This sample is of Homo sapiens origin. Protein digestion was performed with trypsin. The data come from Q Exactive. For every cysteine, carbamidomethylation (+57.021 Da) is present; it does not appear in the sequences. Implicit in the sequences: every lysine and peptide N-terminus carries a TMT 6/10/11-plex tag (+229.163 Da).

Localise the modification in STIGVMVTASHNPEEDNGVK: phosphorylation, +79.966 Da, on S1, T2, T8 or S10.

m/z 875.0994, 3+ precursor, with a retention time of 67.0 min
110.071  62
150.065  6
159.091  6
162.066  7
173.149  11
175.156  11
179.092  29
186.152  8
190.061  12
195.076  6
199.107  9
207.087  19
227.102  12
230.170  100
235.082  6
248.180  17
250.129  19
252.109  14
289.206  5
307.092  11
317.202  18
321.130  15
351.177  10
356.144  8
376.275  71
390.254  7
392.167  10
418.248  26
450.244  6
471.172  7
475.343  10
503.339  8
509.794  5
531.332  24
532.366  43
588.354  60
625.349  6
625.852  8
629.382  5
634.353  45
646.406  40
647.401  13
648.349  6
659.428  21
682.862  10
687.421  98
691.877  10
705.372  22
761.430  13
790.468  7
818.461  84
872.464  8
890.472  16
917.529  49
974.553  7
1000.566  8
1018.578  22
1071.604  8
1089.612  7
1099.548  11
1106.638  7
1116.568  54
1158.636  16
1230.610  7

S10, not T8, is consistent with b8 at 1018.578 and b9 at 1089.612. A fit to b4 at 588.354, b5 at 687.421 and b6 at 818.461 is obtained with S10 and not with T2. The site that agrees with b4 at 588.354, b5 at 687.421 and b6 at 818.461 is S10 and not S1. The site of modification is S10; the peptide is STIGVMVTAS(ph)HNPEEDNGVK.

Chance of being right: 0.99
Matched peaks: 110.071 immonium H | 199.107 int. PE-CO | 227.102 int. PE | 230.170 intact tag | 252.109 int. HN | 289.206 a1 | 317.202 b1 | 356.144 int. PEE | 376.275 y1 | 390.254 a2 | 418.248 b2 | 471.172 int. PEED | 475.343 y2 | 503.339 a3 | 531.332 b3 | 532.366 y3 | 588.354 b4 | 629.382 y4-NH3 | 646.406 y4 | 648.349 b11-H3PO4^2 | 659.428 a5 | 687.421 b5 | 705.372 b12-H3PO4^2 | 761.430 y5 | 790.468 a6 | 818.461 b6 | 872.464 y6-H2O | 890.472 y6 | 917.529 b7 | 1000.566 b8-H2O | 1018.578 b8 | 1071.604 b9-H2O | 1089.612 b9 | 1099.548 y8-NH3 | 1116.568 y8 | 1158.636 b10-H3PO4 | 1230.610 y9